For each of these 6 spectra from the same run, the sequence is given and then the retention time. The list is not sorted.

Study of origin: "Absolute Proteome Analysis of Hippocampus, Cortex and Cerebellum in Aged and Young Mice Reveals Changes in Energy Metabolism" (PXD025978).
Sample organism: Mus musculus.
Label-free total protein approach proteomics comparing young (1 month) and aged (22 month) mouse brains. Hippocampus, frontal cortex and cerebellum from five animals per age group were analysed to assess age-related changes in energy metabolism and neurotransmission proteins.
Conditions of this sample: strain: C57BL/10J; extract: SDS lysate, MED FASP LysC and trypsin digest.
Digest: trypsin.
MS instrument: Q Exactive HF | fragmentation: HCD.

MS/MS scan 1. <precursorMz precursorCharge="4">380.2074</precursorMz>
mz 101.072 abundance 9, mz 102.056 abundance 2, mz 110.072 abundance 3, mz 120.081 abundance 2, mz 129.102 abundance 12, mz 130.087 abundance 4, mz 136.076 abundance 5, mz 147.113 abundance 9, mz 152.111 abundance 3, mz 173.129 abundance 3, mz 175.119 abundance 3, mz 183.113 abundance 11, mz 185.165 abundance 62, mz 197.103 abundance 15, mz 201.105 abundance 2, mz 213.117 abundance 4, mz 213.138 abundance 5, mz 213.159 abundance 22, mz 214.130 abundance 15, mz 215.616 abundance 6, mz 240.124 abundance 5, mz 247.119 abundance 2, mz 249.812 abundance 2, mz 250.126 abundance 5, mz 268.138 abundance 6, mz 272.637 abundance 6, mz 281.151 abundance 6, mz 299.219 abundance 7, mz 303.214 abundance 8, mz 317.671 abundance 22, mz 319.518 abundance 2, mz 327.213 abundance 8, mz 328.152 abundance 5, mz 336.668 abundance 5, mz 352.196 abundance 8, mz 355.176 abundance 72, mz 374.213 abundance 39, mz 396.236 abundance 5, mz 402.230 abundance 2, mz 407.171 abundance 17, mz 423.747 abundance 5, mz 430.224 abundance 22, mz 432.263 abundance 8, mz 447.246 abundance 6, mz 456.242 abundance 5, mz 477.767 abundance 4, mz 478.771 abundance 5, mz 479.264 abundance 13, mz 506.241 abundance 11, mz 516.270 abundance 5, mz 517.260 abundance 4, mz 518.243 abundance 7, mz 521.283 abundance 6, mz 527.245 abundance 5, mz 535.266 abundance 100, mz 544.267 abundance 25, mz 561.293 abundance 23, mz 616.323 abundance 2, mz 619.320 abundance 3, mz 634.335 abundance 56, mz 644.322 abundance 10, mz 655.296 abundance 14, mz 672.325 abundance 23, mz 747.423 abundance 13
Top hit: GRICNQVLVCERK
P(correct): 99%
Peak identities: y1 (147.113), y2 (303.214), y2^2+ (152.111), y4 (535.266), y4^2+ (268.138), y5 (634.335), y5^2+ (317.671), y6 (747.423), y6^2+ (374.213), y6^3+ (249.812), y7^2+ (423.747), b2 (214.130), b3 (327.213), b4 (430.224), b4^2+ (215.616), b5 (544.267), b5^2+ (272.637), b6 (672.325), b6^2+ (336.668), y1-H2O (129.102), y1-NH3 (130.087), y4-H2O (517.260), y4-NH3 (518.243), y5-H2O (616.323), y8-H2O^2+ (478.771), y8-NH3^2+ (479.264), b2-NH3 (197.103), b5-NH3 (527.245), b6-NH3 (655.296), b6-NH3^2+ (328.152), a3 (299.219), a4 (402.230), a5 (516.270), internal VL-CO (185.165), internal VL (213.159), immonium Q (101.072), immonium E (102.056)
tR = 37.9 min

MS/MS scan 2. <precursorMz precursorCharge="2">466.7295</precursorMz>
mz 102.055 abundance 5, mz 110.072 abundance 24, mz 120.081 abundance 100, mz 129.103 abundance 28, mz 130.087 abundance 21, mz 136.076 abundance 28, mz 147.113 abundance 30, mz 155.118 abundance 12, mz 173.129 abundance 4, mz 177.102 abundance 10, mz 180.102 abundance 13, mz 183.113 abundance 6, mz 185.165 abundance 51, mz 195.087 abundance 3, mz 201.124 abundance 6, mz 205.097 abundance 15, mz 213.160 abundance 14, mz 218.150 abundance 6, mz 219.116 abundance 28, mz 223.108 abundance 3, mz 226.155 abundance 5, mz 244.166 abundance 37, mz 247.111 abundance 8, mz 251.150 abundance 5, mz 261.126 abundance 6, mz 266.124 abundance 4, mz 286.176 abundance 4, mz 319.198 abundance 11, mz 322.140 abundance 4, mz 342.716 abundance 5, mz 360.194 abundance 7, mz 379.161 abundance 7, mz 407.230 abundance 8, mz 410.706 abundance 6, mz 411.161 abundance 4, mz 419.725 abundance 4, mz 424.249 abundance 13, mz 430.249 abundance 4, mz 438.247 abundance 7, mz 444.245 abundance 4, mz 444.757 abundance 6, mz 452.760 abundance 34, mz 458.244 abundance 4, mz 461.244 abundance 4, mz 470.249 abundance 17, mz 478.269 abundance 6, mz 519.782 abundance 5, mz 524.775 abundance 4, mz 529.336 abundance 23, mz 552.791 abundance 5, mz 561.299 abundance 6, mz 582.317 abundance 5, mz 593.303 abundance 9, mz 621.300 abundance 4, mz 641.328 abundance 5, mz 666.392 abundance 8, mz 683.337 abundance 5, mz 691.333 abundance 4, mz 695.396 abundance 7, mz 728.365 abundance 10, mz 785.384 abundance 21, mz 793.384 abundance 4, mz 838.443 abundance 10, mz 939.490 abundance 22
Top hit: FGSYAYPK
P(correct): 99%
Peak identities: y1 (147.113), y2 (244.166), y3 (407.230), y4 (478.269), y5 (641.328), y6 (728.365), y7 (785.384), b2 (205.097), y1-H2O (129.103), y1-NH3 (130.087), y2-H2O (226.155), y4-NH3 (461.244), a2 (177.102), internal SYA (322.140), internal GSYA (379.161), immonium F (120.081), immonium Y (136.076)
Probably mixed in: VIM(ox)VTGDHPITAK (3+, m/z 466.59): b2 (213.160), y2 (218.150), y3 (319.198), b3 (360.194), y5 (529.336), y6 (666.392), y8 (838.443), y9 (939.490)
tR = 43.8 min

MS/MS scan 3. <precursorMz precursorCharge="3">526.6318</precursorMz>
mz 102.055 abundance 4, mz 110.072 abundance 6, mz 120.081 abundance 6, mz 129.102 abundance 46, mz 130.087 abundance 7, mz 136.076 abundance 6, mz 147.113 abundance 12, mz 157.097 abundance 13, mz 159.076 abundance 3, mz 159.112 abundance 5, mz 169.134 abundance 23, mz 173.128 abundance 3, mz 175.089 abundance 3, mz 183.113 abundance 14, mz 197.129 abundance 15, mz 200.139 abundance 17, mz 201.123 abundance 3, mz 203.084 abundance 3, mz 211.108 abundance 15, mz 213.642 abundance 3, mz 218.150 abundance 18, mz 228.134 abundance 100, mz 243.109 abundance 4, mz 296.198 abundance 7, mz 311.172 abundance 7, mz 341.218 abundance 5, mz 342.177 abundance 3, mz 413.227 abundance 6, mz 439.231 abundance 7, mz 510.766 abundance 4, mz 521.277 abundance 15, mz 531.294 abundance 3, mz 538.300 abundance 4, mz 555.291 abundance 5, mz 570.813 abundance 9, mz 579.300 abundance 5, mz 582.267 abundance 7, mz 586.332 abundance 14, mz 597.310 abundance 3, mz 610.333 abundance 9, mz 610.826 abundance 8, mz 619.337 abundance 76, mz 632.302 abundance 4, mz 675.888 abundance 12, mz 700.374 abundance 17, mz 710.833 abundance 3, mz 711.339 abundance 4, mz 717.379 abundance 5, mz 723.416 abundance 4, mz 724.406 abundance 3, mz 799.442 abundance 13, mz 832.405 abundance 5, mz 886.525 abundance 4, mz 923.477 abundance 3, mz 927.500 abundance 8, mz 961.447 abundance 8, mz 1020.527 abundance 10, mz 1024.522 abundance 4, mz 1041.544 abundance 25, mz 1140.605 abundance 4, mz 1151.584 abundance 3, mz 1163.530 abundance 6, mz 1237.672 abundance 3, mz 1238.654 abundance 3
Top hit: LNIPVNQVNPRDAK
P(correct): 99%
Peak identities: y1 (147.113), y2 (218.150), y5 (586.332), y6 (700.374), y7 (799.442), y8 (927.500), y9 (1041.544), y9^2+ (521.277), y10 (1140.605), y10^2+ (570.813), y11 (1237.672), y11^2+ (619.337), y11^3+ (413.227), b2 (228.134), b3 (341.218), y1-H2O (129.102), y1-NH3 (130.087), y2-NH3 (201.123), y6-NH3^2+ (342.177), y9-NH3 (1024.522), y11-H2O^2+ (610.333), y11-NH3^2+ (610.826), b2-NH3 (211.108), a2 (200.139), internal PV-CO (169.134), internal PV (197.129), internal NQ (243.109), internal PVN (311.172), internal PVNQ (439.231), internal PVNQV (538.300)
Probably mixed in: GVASVCVEDWNNRK (3+, m/z 526.26): b2 (157.097), y5 (717.379), y6 (832.405), y7 (961.447), y9 (1163.530)
tR = 55.8 min

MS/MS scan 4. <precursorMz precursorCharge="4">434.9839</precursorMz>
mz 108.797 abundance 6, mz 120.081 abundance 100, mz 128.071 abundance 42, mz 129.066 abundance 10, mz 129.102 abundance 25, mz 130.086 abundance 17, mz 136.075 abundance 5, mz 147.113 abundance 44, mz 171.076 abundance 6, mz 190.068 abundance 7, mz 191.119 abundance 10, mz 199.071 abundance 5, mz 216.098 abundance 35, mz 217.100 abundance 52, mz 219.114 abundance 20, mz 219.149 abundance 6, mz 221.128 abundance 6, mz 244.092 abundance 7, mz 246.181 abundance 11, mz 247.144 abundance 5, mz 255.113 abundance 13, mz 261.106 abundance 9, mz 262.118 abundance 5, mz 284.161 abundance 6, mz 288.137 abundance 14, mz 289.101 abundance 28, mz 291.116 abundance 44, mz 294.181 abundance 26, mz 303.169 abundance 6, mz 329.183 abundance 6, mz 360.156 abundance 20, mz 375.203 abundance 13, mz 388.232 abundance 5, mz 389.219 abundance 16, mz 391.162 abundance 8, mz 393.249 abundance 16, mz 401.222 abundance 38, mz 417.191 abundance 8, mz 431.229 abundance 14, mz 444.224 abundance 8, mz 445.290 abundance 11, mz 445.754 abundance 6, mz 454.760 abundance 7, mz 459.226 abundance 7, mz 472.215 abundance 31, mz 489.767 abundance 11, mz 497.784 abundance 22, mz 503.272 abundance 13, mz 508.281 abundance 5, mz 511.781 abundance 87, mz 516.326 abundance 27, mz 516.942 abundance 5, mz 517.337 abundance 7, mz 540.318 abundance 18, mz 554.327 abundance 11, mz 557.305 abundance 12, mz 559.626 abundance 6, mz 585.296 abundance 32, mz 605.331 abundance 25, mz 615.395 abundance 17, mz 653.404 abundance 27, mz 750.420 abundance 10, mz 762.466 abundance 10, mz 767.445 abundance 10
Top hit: DREALFNEFVAAARK
P(correct): 99%
Peak identities: y1 (147.113), y4 (445.290), y5 (516.326), y6 (615.395), y7 (762.466), y9^2+ (503.272), b4 (472.215), b5 (585.296), y1-H2O (129.102), y1-NH3 (130.086), b2-NH3 (255.113), a4 (444.224), a5 (557.305), internal LFN (375.203), internal FVAA (389.219), internal FNE (391.162), immonium F (120.081)
tR = 78.0 min

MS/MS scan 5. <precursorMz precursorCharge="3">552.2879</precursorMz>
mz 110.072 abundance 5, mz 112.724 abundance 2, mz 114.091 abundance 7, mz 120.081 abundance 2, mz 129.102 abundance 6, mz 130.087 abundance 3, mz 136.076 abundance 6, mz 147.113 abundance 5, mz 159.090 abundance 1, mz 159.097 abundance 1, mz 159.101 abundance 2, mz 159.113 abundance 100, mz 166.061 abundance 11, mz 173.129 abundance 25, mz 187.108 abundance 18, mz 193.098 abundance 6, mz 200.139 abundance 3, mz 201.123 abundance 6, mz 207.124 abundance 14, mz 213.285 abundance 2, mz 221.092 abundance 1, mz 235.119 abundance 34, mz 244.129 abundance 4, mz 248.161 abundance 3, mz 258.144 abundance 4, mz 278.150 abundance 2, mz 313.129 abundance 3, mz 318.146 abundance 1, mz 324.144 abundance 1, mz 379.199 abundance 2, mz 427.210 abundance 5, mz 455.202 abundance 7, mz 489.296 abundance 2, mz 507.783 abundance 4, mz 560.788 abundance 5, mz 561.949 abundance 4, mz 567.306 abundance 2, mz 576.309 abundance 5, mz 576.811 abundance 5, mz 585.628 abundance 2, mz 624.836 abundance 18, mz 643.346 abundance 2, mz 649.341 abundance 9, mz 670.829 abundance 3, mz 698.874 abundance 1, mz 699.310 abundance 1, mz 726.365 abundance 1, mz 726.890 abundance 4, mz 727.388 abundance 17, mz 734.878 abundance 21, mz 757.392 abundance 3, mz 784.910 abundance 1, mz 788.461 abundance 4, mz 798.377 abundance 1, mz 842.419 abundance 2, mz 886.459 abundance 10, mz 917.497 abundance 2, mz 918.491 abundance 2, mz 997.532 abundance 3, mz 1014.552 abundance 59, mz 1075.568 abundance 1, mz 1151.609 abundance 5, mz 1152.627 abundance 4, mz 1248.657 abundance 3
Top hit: SVGYPHPEWIWRK
P(correct): 99%
Peak identities: y1 (147.113), y3 (489.296), y5 (788.461), y6 (917.497), y7 (1014.552), y7^2+ (507.783), y8 (1151.609), y8^2+ (576.309), y9 (1248.657), y9^2+ (624.836), y11^2+ (734.878), b2 (187.108), b3 (244.129), y1-H2O (129.102), y1-NH3 (130.087), y7-NH3 (997.532), y8-H2O^2+ (567.306), y11-NH3^2+ (726.365), a2 (159.113), internal GY-CO (193.098), internal PH-CO (207.124), internal GY (221.092), internal PH (235.119), internal GYP (318.146), internal GYPH (455.202), immonium H (110.072), immonium Y (136.076), immonium W (159.090), y8^2+ 13C (576.811)
tR = 67.2 min

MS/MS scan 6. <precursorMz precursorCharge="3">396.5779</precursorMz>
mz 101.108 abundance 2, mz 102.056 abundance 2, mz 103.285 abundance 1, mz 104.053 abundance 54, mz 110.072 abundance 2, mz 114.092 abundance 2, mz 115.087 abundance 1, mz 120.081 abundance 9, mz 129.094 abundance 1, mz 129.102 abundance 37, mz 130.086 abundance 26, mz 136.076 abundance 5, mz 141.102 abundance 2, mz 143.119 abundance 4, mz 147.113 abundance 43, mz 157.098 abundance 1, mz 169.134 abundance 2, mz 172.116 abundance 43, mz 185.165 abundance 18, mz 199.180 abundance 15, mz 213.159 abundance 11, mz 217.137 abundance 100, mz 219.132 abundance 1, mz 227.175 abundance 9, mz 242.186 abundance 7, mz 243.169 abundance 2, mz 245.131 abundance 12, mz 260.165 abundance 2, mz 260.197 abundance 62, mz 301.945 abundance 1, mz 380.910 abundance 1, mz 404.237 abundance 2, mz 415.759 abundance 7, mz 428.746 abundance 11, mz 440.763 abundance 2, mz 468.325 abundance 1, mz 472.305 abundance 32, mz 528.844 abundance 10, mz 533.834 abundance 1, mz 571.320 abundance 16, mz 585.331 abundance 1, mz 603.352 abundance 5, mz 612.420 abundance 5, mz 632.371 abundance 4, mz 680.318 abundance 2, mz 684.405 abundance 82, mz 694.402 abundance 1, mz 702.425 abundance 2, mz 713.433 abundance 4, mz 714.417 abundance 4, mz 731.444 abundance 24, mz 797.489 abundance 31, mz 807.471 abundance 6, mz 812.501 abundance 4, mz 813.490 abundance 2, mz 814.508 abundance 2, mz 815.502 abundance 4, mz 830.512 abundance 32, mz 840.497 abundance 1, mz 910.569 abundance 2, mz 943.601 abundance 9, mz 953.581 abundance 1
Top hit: MILVVRTDLK
P(correct): 99%
Peak identities: y1 (147.113), y2 (260.197), y5 (632.371), y6 (731.444), y7 (830.512), y7^2+ (415.759), y8 (943.601), y8^2+ (472.305), y9^2+ (528.844), b2 (245.131), b7 (813.490), y1-H2O (129.102), y1-NH3 (130.086), y2-H2O (242.186), y2-NH3 (243.169), y6-H2O (713.433), y6-NH3 (714.417), y7-H2O (812.501), a2 (217.137), internal LV-CO (185.165), internal IL-CO (199.180), internal LV (213.159), internal IL (227.175), immonium K (101.108), immonium M (104.053)
tR = 67.4 min